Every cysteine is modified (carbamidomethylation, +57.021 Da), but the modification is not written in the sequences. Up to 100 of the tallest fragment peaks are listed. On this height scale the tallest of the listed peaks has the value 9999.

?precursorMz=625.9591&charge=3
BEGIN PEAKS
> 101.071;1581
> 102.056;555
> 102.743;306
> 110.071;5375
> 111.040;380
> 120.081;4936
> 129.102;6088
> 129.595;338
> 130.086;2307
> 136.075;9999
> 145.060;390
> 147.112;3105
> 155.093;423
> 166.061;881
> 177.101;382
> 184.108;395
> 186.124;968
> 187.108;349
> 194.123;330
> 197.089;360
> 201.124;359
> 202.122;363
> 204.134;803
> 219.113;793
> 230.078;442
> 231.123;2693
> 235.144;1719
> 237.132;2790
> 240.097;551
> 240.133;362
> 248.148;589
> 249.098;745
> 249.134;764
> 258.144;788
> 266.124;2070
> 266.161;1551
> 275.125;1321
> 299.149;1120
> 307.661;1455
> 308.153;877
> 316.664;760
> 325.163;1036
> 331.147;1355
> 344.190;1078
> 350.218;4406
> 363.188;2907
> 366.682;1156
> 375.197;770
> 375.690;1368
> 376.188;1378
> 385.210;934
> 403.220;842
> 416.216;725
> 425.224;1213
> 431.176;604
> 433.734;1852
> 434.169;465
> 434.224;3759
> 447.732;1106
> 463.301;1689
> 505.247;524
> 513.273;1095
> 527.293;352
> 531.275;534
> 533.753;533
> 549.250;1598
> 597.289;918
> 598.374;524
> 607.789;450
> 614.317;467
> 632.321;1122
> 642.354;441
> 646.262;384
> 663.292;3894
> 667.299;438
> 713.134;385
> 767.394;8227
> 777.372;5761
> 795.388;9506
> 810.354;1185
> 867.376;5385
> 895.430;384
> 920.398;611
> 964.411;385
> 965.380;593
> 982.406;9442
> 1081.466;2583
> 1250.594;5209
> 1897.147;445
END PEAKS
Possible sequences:
* KHHQTYVN(deam)GFNDASEK, probability 0.99
Modifications: deamidation on N8 | Formula: C81H118N24O28 | Calculated mass: 1874.8547 Da | Mass error: +0.4 ppm | Explained intensity: 70% | Cleavages seen: 13 of 15 | Source protein: Superoxide dismutase (DASC09_019920, A0AAV5QJ74) | Measured neutral mass: 1874.855 Da
Fragment ions: 147.112 -> y1, 363.188 -> y3, 434.224 -> y4, 549.250 -> y5, 275.125 -> y5²⁺, 663.292 -> y6, 810.354 -> y7, 867.376 -> y8, 982.406 -> y9, 1081.466 -> y10, 266.161 -> b2, 403.220 -> b3, 531.275 -> b4, 632.321 -> b5, 316.664 -> b5²⁺, 795.388 -> b6, 447.732 -> b7²⁺, 505.247 -> b8²⁺, 533.753 -> b9²⁺, 129.102 -> y1-H2O, 130.086 -> y1-NH3, 258.144 -> y2-H2O, 416.216 -> y4-H2O, 266.124 -> y5-H2O²⁺, 646.262 -> y6-NH3, 964.411 -> y9-H2O, 965.380 -> y9-NH3, 248.148 -> b2-H2O, 249.134 -> b2-NH3, 385.210 -> b3-H2O, 513.273 -> b4-H2O, 614.317 -> b5-H2O, 307.661 -> b5-H2O²⁺, 308.153 -> b5-NH3²⁺, 777.372 -> b6-H2O, 767.394 -> a6, 230.078 -> ND internal, 434.169 -> N(deam)GFN internal, 101.071 -> imm Q, 102.056 -> imm E, 110.071 -> imm H, 120.081 -> imm F, 136.075 -> imm Y

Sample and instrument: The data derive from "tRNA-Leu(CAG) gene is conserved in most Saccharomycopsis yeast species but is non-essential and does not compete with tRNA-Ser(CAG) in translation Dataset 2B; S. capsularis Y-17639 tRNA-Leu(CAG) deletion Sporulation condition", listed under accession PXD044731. The sample analysed here came from Saccharomycopsis capsularis. Sample conditions: strain: NRRL Y-17639; genotype: tRNA-Leu(CAG) deletion; material: cells; treatment: sporulation condition; medium: YM agar; time: 24 days at 25 °C. Proteins were proteolysed with trypsin. Spectrometer: Q Exactive. Processing: isotope clusters collapsed and converted to charge 1; other peaks left as measured.